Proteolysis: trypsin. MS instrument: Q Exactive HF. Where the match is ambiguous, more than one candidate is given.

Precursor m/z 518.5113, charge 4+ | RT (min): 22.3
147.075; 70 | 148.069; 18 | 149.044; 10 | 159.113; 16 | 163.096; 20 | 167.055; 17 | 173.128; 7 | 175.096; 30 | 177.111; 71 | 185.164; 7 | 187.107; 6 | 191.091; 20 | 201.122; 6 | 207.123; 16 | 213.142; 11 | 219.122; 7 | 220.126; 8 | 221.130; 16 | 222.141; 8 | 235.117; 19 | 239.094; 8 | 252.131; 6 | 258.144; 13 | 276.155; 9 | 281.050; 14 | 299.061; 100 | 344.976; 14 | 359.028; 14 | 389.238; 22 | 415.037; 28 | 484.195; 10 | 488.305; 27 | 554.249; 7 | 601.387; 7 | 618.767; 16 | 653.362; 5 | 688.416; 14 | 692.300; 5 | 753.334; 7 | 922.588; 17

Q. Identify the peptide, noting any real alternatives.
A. SVC(cam)HPKPGDEEFSIVLEK (prob. 0.99)

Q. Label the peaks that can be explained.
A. 159.113 (a2+); 187.107 (b2+); 258.144 (y2-H2O+); 276.155 (y2+); 389.238 (y3+); 484.195 (b4+); 488.305 (y4+); 554.249 (b10++); 601.387 (y5+); 618.767 (b11++); 688.416 (y6+); 692.300 (b12++)

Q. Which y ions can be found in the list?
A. y2, y3, y4, y5 and y6.

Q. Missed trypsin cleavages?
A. No missed cleavages.

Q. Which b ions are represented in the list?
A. b2, b4, b10, b11 and b12.